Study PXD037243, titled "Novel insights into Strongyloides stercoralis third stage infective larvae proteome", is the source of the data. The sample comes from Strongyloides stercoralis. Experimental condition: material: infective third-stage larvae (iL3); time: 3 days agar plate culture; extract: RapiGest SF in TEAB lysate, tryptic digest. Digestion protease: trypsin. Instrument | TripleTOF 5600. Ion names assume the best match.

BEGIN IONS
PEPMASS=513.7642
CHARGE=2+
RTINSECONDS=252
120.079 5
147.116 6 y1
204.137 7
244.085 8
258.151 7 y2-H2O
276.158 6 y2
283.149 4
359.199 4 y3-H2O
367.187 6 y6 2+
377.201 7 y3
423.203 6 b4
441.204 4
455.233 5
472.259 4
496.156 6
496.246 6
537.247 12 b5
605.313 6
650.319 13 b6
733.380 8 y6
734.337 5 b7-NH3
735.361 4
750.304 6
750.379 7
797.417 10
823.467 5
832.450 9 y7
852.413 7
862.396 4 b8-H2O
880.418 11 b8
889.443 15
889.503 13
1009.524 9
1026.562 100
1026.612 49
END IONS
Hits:
- HGVENITEK | 0.99
Formula: C43H71N13O16
Calculated monoisotopic mass: 1025.5142 Da
Mass error: -0.3 ppm
Explained intensity: 27%
Backbone bonds with an ion: 7 of 8
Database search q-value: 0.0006